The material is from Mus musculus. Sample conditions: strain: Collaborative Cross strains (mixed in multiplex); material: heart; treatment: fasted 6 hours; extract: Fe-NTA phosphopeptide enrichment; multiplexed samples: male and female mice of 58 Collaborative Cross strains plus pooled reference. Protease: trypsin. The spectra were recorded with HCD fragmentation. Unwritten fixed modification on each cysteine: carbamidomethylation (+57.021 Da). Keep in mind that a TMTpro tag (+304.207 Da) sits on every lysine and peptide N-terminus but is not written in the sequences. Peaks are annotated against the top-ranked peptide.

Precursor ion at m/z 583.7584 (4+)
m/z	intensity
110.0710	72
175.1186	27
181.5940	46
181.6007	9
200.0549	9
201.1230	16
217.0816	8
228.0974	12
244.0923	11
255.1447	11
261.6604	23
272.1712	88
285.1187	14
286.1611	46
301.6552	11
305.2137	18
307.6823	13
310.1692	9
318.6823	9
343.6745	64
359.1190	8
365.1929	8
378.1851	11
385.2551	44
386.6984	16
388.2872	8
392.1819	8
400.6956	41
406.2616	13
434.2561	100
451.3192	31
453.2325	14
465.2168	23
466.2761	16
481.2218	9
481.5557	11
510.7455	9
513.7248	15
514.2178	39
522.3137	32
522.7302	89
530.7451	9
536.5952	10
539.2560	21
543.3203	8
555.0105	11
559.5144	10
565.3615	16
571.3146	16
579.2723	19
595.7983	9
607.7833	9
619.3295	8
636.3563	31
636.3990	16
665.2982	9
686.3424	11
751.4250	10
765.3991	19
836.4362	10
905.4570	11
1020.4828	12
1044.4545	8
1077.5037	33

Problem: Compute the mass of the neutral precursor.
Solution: 2331.004 Da, calculated as (m/z − 1.00728) × 4.

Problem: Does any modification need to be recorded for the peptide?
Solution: Yes. The peptide carries the following: phosphorylation on S10.

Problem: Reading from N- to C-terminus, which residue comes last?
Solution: The residue is arginine (R).

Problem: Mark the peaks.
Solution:
- 175.12: y1 +R
- 272.17: y2 +P
- 385.26: y3 +L
- 522.31: y4 +H
- 261.66: y4++
- 636.36: y5 +N
- 318.68: y5++
- 765.40: y6 +E
- 836.44: y7 +A
- 434.26: b1 +E
- 571.31: b2 +H
- 286.16: b2++
- 686.34: b3 +D
- 343.67: b3++
- 400.70: b4++ +N
- 465.22: b5++ +E
- 1044.45: b6 +D
- 522.73: b6++
- 579.27: b7++ +L
- 607.78: b8++ +G
- 665.30: b9++ +D
- 255.14: y2-NH3
- 619.33: y5-NH3
- 310.17: y5-NH3++
- 905.46: y8-H3PO4
- 453.23: y8-H3PO4++
- 1020.48: y9-H3PO4
- 510.75: y9-H3PO4++
- 1077.50: y10-H3PO4
- 539.26: y10-H3PO4++
- 595.80: y11-H3PO4++
- 392.18: b4-NH3++
- 513.72: b6-H2O++
- 514.22: b6-NH3++
- 406.26: a1
- 543.32: a2
- 244.09: int NE
- 359.12: int DNE
- 365.19: int NHL
- 110.07: immonium H
- 305.21: cleaved tag

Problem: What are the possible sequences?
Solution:
1. EHDNEDLGDS[+79.9663]AENHLPR (very strong, 99%)

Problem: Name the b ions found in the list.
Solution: b1, b2, b3, b4, b5, b6, b7, b8 and b9.